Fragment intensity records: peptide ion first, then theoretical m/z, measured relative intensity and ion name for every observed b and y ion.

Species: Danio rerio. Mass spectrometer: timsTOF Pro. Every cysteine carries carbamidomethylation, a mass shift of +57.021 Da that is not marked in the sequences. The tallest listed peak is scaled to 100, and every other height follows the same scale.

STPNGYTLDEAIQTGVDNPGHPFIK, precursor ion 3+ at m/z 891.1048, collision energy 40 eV
189.087 62 b2
400.183 45 b4
504.318 68 y4
562.298 79 y10++
590.809 46 y11++
620.267 59 b6
641.333 100 y12++
641.377 67 y5
698.398 12 y6
705.362 44 y13++
761.904 79 y14++
795.451 23 y7
797.423 58 y15++
834.399 14 b8
861.944 83 y16++
909.494 72 y8
919.458 74 y17++
949.426 26 b9
976.000 69 y18++
1024.521 68 y9
1026.523 14 y19++
1078.469 24 b10
1108.055 36 y20++
1123.589 23 y10
1136.566 60 y21++
1180.611 49 y11
1193.587 55 y22++
1242.114 29 y23++
1281.659 13 y12
1292.638 24 y24++

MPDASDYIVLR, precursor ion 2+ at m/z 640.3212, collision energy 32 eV
288.203 44 y2
344.127 84 b3
387.271 95 y3
415.165 30 b4
500.355 87 y4
502.197 38 b5
617.224 60 b6
663.419 87 y5
778.446 59 y6
865.478 100 y7
936.515 71 y8
992.439 14 b9
1051.542 76 y9
1148.595 14 y10

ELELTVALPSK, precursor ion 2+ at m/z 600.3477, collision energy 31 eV
234.145 49 y2
243.134 50 b2
331.198 100 y3
372.177 34 b3
444.282 21 y4
485.261 20 b4
515.319 39 y5
586.308 11 b5
614.387 24 y6
715.435 41 y7
756.414 18 b7
828.519 12 y8
869.498 9 b8
957.562 23 y9

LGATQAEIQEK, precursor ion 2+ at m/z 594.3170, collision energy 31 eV
242.150 8 b3
276.155 42 y2
343.198 41 b4
404.214 28 y3
471.256 57 b5
517.298 31 y4
542.293 20 b6
646.341 85 y5
671.336 55 b7
717.378 100 y6
845.436 47 y7
912.479 9 b9
946.484 9 y8
1017.521 23 y9
1041.521 31 b10
1074.543 19 y10

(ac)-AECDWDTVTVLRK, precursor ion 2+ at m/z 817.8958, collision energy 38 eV
243.098 25 b2
303.214 35 y2
403.128 32 b3
416.298 100 y3
515.366 36 y4
518.155 96 b4
616.414 63 y5
704.234 9 b5
715.482 35 y6
816.530 32 y7
819.261 40 b6
920.309 18 b7
931.557 48 y8
1019.378 22 b8
1117.636 14 y9
1232.663 18 y10
1392.694 8 y11

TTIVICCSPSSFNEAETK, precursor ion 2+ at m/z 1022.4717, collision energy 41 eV
316.187 38 b3
377.203 55 y3
415.255 100 b4
448.240 30 y4
528.339 47 b5
577.283 41 y5
688.370 14 b6
838.394 31 y7
935.432 31 b8
1109.511 12 y10
1196.543 35 y11
1356.574 31 y12
1629.688 41 y14